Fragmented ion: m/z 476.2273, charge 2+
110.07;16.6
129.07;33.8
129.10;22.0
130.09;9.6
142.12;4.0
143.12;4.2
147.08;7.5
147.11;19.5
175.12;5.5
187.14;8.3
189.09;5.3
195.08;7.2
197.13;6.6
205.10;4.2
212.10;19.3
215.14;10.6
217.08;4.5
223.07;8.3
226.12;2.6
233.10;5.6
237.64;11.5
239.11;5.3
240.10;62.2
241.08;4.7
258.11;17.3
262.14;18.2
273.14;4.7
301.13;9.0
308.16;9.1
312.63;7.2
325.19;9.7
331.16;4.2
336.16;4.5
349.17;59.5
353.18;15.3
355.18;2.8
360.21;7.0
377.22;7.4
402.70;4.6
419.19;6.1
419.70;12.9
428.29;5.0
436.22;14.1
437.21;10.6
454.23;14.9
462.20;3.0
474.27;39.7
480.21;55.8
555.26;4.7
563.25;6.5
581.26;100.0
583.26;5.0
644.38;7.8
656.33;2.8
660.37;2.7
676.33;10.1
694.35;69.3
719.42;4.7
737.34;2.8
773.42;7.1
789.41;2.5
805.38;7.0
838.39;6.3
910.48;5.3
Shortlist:
- EQLTMSDK (confident)
Share of listed intensity explained: 61%; Organism: Homo sapiens; Measured neutral mass: 950.440 Da; Stretches of unproven order: E1-Q2
Annotated peaks: 129.10 y(1)-H2O | 130.09 y(1)-NH3 | 147.11 y(1) | 187.14 internal-LT-CO | 197.13 internal-LT-H2O | 205.10 internal-TM-CO | 215.14 internal-LT | 233.10 internal-TM | 240.10 b(2)-H2O | 241.08 b(2)-NH3 | 258.11 b(2) | 262.14 y(2) | 331.16 y(3)-H2O | 349.17 y(3) | 353.18 b(3)-H2O | 402.70 y(7)-H2O(2+) | 454.23 b(4)-H2O | 480.21 y(4) | 563.25 y(5)-H2O | 581.26 y(5) | 676.33 y(6)-H2O | 694.35 y(6) | 805.38 y(7)-NH3

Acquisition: Source organism: Homo sapiens. The sample was digested using trypsin. Note that fragmentation was by HCD.